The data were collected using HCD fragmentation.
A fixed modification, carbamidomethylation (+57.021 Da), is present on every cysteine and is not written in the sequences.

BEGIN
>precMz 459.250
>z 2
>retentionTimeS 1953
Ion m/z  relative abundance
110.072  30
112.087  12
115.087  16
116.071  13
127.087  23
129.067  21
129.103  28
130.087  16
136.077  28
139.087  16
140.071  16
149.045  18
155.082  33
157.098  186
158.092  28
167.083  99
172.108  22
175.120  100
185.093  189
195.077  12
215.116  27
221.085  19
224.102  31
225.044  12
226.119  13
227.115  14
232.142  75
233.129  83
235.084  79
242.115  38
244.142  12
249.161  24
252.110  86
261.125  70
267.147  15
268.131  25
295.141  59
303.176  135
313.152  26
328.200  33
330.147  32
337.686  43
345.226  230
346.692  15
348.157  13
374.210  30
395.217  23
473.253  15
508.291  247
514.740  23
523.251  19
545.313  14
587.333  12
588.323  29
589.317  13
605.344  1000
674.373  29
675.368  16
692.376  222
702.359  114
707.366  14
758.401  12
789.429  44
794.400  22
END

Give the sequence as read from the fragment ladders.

The precursor is at m/z 459.250, its charge is 2+, and its neutral mass is 916.485 Da.

y series, read from the C-terminus, beginning at water plus a proton (19.018):
y1 175.120: +156.102 = R
y2 232.142: +57.022 = G
y3 345.226: +113.084 = L/I
y4 508.291: +163.065 = Y
y5 605.344: +97.053 = P
y6 692.376: +87.032 = S
y7 789.429: +97.053 = P
Intact peptide (MH+) less the final y ion: 128.06 = a gap consistent with Q, or A + G

b series, read from the N-terminus, starting from a proton (1.007):
b? 129.067: +128.060 = a gap consistent with Q, or A + G
b? 226.119: +97.052 = P
b? 313.152: +87.033 = S

That gives [gap 128.060]PSPYLGR; these steps do not settle the rest. L is written for L/I.

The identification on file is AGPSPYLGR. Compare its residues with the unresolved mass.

128.060 = AG (calculated 128.059)
Peptide mass: 916.477 Da (calculated).

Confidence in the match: secure
Peak identities: 175.120 -> y1, 232.142 -> y2, 345.226 -> y3, 508.291 -> y4, 605.344 -> y5, 303.176 -> y5^2, 692.376 -> y6, 346.692 -> y6^2, 789.429 -> y7, 395.217 -> y7^2, 129.067 -> b2, 226.119 -> b3, 313.152 -> b4, 158.092 -> y1-17, 215.116 -> y2-17, 328.200 -> y3-17, 588.323 -> y5-17, 337.686 -> y6-18^2, 295.141 -> b4-18, 127.087 -> internal GP-28, 155.082 -> internal GP, 157.098 -> internal PS-28, 167.083 -> internal PS-18, 185.093 -> internal PS, 224.102 -> internal GPS-18, 233.129 -> internal PY-28, 242.115 -> internal GPS, 261.125 -> internal PY, 330.147 -> internal SPY-18, 348.157 -> internal SPY, 374.210 -> internal PYL, 112.087 -> R-17 immonium, 136.077 -> Y immonium